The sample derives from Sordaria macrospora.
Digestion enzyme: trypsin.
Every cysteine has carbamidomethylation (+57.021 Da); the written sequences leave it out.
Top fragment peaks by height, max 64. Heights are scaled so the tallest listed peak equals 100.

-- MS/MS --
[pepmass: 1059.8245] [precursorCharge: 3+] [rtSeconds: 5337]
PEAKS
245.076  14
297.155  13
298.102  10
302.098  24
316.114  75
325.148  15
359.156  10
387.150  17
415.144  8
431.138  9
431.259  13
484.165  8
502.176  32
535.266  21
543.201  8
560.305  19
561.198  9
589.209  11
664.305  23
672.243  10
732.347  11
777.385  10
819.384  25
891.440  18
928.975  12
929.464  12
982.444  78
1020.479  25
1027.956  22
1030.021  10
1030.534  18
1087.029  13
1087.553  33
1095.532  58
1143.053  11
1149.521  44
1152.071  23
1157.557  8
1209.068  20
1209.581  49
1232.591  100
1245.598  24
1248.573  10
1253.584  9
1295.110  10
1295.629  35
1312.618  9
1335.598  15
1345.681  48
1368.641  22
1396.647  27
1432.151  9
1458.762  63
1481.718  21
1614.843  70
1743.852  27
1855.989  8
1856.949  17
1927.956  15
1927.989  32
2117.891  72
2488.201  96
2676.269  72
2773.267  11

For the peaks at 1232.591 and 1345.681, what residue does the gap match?
Difference 113.090, in line with leucine or isoleucine (L/I) (residue mass 113.084).

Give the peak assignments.
y4: 431.259
y5 +E: 560.305
y7 +GD: 732.347
y8 +S: 819.384
y9 +Y: 982.444
y10 +I: 1095.532
y11 +H: 1232.591
y12 +L: 1345.681
y13 +L: 1458.762
y15 +GV: 1614.843
y17 +LE: 1856.949
y17^2+: 928.975
y18 +A: 1927.989
y19^2+ +M: 1030.021
y22^2+ +DEN: 1209.068
y23 +A: 2488.201
y24^2+ +T: 1295.110
y25 +S: 2676.269
b3 +AED: 316.114
b4 +A: 387.150
b5 +D: 502.176
b6 +S: 589.209
y21-NH3^2+: 1143.053
y26-H2O: 2773.267
b3-H2O: 298.102
b5-H2O: 484.165
b7-H2O: 672.243
a4: 359.156
int ED: 245.076
int DAD: 302.098
int EDAD: 431.138

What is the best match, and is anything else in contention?
AEDADSTADENMALEGVLLHIYSGDENAVK, probability 0.99
Probable co-eluting peptide: ANGVPLFSSHM(+15.99)IDLSEESVEENIETCVR (3+, m/z 1060.16): y4 535.266, y5 664.305, y6 777.385, y8 1020.479, y9 1149.521